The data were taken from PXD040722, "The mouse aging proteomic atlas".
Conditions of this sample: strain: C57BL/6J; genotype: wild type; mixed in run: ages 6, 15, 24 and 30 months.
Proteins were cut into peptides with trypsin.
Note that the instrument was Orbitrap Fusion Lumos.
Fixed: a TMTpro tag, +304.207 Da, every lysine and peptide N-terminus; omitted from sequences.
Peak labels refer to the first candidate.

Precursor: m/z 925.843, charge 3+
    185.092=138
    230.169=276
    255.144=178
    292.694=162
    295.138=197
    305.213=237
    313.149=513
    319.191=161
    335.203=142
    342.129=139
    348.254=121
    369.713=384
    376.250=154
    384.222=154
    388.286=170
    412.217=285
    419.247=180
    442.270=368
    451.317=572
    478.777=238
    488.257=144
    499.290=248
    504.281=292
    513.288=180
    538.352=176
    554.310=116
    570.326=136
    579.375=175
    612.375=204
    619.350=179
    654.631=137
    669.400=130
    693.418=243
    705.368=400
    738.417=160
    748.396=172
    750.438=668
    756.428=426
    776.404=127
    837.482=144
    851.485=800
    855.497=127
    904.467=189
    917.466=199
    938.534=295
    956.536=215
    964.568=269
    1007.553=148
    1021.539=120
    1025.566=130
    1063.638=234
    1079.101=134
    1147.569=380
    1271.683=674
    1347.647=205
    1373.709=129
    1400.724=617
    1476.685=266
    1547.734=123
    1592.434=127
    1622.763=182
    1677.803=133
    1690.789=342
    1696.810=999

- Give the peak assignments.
  internal PS: 185.092
internal PSQ-H2O: 295.138
tag ion: 305.213
internal PSQ: 313.149
b4++: 335.203
internal DEP: 342.129
b5-H2O++: 369.713
internal PSQV: 412.217
b6-H2O++: 419.247
b1: 442.270
y1: 451.317
b7++: 478.777
b2: 499.290
b8-H2O++: 513.288
y2: 579.375
b3: 612.375
b4: 669.400
y3: 693.418
b5-H2O: 738.417
y4: 750.438
b5: 756.428
b6-H2O: 837.482
y5: 851.485
b6: 855.497
b7-H2O: 938.534
b7: 956.536
y6: 964.568
b8-H2O: 1025.566
y7: 1063.638
b10: 1271.683
b11: 1400.724

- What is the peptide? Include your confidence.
  - HGIGSVTSIDEPSQVITGNQK	99%